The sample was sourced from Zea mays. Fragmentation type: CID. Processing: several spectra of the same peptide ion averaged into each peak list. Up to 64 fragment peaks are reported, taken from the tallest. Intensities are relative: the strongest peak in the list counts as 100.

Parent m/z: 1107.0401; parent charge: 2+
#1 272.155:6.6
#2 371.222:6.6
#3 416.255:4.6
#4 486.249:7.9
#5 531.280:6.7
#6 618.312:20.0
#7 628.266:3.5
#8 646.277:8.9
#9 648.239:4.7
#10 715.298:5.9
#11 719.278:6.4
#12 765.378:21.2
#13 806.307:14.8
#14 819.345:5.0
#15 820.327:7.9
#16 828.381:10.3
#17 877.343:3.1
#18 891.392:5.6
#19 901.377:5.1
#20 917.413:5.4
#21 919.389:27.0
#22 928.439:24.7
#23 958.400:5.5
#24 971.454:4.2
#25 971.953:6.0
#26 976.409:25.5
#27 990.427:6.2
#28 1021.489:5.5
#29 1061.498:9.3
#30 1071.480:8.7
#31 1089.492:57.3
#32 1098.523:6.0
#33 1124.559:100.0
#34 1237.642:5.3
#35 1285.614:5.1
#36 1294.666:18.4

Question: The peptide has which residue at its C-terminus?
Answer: That is arginine (R).

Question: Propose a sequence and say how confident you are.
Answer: TAVVDC(cam)C(cam)IGIPVYFSDLQR, probability 0.99

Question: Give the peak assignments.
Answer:
272.155: b3
371.222: b4
416.255: y3
486.249: b5
531.280: y4
618.312: y5
628.266: b6-H2O
646.277: b6
765.378: y6
806.307: b7
891.392: a8
901.377: b8-H2O
919.389: b8
928.439: y7
958.400: b9-H2O
971.454: y16(2+)
971.953: y16(2+) 13C
976.409: b9
1061.498: a10
1071.480: b10-H2O
1089.492: b10
1124.559: y9
1237.642: y10
1285.614: b12
1294.666: y11